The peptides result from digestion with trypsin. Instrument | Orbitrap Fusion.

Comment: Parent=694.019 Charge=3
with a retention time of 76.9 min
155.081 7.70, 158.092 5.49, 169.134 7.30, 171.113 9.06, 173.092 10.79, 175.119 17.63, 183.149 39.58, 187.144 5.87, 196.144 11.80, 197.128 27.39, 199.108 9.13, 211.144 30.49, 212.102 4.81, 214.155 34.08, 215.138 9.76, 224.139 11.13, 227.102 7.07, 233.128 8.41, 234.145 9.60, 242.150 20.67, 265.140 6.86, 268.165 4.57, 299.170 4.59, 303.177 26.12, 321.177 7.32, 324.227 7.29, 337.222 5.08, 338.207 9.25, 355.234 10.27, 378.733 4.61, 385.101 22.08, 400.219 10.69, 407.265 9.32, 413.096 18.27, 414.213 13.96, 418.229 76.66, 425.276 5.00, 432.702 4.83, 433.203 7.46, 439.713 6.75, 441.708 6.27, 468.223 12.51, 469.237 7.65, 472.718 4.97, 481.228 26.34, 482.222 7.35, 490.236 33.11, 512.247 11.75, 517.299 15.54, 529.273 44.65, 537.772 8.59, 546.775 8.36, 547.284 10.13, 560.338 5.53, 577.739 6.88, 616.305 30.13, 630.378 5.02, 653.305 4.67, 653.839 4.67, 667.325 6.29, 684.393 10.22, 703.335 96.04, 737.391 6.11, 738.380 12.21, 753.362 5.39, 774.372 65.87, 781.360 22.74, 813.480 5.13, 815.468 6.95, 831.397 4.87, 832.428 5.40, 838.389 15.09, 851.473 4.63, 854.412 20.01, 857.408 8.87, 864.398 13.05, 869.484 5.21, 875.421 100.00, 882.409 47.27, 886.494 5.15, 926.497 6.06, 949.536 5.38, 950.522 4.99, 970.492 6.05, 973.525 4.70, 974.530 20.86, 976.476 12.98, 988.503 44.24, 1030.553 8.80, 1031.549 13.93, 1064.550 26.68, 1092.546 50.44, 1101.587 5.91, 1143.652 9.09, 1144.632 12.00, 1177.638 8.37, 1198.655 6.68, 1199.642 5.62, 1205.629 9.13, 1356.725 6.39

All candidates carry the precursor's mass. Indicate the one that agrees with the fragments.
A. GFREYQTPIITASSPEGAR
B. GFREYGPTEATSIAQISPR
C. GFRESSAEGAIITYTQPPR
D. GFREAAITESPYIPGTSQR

A = GFREYQTPIITASSPEGAR. Compare the matched b and y ions: 19 for A, 3 for B, 4 for C and 3 for D.

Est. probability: 99%
Ion assignments: {"875.421": "y9", "703.335": "y7", "774.372": "y8", "1092.546": "b9", "882.409": "b7", "529.273": "y5", "988.503": "y10", "183.149": "internal PI-28", "490.236": "b4", "211.144": "internal PI", "616.305": "y6", "197.128": "internal IT-18", "1064.550": "a9", "481.228": "b8-18^2", "303.177": "y3", "781.360": "b6", "854.412": "a7", "175.119": "y1", "414.213": "y4-18", "864.398": "b7-18", "512.247": "y5-17", "173.092": "internal TA", "215.138": "internal IT", "199.108": "internal TP", "1205.629": "b10", "171.113": "internal TP-28", "857.408": "y9-18", "537.772": "b9-18^2", "1177.638": "a10", "546.775": "b9^2", "155.081": "internal TA-18", "324.227": "internal PII", "227.102": "internal PE", "265.140": "y5^2", "441.708": "b7^2", "970.492": "y10-18", "1101.587": "y11", "187.144": "internal IT-28", "158.092": "y1-17", "753.362": "a6", "425.276": "internal TPII", "432.702": "b7-18^2", "653.305": "b5", "653.839": "b11^2"}
Likely also present: QLLGSANAIVPSSK [z=2] - y2 234.145, b2 242.150, y3 321.177, b3 355.234, y4 418.229, y5 517.299, y6 630.378, y9 886.494, y10 973.525, y11 1030.553